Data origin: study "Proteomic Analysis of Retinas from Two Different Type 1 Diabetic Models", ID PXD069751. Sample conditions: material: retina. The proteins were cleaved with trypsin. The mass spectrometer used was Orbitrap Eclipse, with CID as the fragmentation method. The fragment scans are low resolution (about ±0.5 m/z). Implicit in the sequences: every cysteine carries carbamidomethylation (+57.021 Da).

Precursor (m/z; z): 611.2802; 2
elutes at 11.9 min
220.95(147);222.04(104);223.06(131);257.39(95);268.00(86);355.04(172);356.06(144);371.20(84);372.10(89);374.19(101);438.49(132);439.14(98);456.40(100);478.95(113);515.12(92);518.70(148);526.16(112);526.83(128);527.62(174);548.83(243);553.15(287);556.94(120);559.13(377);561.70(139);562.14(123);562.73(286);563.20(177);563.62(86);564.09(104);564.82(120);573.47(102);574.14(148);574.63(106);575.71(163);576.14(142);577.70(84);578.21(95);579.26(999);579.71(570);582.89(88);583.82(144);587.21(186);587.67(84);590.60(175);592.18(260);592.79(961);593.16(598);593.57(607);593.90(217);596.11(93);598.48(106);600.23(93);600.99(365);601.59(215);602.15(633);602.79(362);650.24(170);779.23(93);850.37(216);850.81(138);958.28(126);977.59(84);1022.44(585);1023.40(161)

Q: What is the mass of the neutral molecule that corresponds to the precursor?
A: The neutral mass is 1220.546 Da, from (m/z − 1.00728) × 2.

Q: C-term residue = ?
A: It is arginine (R).

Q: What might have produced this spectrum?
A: AKGDAEEM(ox)AQR 99%

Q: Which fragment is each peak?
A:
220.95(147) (?);222.04(104) (?);223.06(131) (?);257.39(95) (?);268.00(86) (?);355.04(172) (b(4)-NH3);356.06(144) (?);371.20(84) (?);372.10(89) (b(4));374.19(101) (y(3));438.49(132) (?);439.14(98) (?);456.40(100) (?);478.95(113) (?);515.12(92) (?);518.70(148) (?);526.16(112) (?);526.83(128) (?);527.62(174) (?);548.83(243) (?);553.15(287) (?);556.94(120) (?);559.13(377) (?);561.70(139) (?);562.14(123) (?);562.73(286) (?);563.20(177) (?);563.62(86) (?);564.09(104) (?);564.82(120) (?);573.47(102) (?);574.14(148) (?);574.63(106) (?);575.71(163) (y(10)(2+));576.14(142) (?);577.70(84) (?);578.21(95) (?);579.26(999) (?);579.71(570) (?);582.89(88) (?);583.82(144) (?);587.21(186) (?);587.67(84) (?);590.60(175) (?);592.18(260) (?);592.79(961) (?);593.16(598) (?);593.57(607) (?);593.90(217) (?);596.11(93) (?);598.48(106) (?);600.23(93) (?);600.99(365) (?);601.59(215) (?);602.15(633) (p-H2O(2+));602.79(362) (?);650.24(170) (y(5));779.23(93) (y(6));850.37(216) (y(7));850.81(138) (?);958.28(126) (?);977.59(84) (?);1022.44(585) (y(9));1023.40(161) (y(9) M+1)

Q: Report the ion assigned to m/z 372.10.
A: m/z: 372.10 | Ion: b(4) | Description: the first 4 residues (AKGD), charge 1+

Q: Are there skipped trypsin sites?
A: 1 skipped, after K2.

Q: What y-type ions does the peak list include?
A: y3, y5, y6, y7, y9 and y10.

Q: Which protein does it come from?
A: Band 4.1-like protein 2 (Epb41l2, O70318), residues 124 to 134.